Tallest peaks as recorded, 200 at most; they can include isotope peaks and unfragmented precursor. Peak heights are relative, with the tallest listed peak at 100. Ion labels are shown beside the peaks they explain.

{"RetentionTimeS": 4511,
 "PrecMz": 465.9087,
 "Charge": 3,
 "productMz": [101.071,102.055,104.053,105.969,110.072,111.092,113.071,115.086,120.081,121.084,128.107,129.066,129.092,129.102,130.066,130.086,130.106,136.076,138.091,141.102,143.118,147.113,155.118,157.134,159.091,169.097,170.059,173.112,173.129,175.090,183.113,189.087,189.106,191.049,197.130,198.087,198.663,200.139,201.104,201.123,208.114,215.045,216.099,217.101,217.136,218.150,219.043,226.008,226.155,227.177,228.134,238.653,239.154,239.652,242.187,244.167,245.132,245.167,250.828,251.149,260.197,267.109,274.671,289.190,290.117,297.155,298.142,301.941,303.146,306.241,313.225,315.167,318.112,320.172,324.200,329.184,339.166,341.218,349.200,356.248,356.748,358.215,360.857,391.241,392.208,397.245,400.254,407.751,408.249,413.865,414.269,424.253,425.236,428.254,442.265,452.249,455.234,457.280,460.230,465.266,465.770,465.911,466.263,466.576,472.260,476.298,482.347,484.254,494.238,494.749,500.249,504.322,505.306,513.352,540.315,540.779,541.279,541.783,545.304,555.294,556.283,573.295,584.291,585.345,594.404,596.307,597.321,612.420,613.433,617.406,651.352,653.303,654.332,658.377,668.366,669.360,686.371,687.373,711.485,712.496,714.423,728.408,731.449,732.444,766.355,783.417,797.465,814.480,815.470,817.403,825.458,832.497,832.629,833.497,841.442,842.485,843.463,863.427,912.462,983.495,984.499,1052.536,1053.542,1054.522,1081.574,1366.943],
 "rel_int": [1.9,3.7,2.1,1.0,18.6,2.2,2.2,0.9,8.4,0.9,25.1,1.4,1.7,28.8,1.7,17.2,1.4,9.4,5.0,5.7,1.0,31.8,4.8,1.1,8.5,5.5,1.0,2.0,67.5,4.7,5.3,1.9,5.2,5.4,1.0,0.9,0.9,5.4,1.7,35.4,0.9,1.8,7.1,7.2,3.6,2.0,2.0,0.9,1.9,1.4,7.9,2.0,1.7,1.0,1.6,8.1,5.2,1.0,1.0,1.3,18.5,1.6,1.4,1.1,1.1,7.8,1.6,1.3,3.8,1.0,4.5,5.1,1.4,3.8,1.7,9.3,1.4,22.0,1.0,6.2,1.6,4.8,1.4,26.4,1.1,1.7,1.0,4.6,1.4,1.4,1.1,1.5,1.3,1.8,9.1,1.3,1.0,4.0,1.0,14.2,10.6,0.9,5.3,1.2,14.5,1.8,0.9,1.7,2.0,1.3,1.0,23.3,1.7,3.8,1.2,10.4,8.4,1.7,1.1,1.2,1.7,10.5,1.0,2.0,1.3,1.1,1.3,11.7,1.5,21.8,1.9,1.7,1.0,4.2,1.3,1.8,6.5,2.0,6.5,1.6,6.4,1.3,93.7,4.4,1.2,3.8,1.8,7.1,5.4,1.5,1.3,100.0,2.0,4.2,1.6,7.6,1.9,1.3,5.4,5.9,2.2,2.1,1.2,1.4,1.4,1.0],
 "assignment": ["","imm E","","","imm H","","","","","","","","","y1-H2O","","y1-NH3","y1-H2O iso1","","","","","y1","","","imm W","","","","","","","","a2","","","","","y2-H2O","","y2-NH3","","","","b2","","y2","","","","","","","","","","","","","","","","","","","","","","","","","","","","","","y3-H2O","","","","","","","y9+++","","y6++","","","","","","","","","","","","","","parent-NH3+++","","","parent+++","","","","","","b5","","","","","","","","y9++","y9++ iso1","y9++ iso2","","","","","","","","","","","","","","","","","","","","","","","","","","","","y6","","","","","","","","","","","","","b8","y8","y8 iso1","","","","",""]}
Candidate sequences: {"LCVPAEWIHEAK": "99%"}
Formula: C64H98N16O17S | Explained intensity: 22% | Bond coverage: 8 of 11 | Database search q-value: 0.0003 | Organism: Mus musculus | Neutral mass: 1394.704 Da

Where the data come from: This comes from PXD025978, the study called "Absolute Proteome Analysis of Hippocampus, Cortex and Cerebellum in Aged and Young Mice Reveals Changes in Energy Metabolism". The sample originates from Mus musculus. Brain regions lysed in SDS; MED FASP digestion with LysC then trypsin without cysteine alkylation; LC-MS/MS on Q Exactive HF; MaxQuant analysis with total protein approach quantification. Conditions of this sample: strain: C57BL/10J; extract: SDS lysate, MED FASP LysC and trypsin digest. Enzymatic digestion was performed using trypsin. Peptides were fragmented with HCD and the spectra were recorded on Q Exactive HF.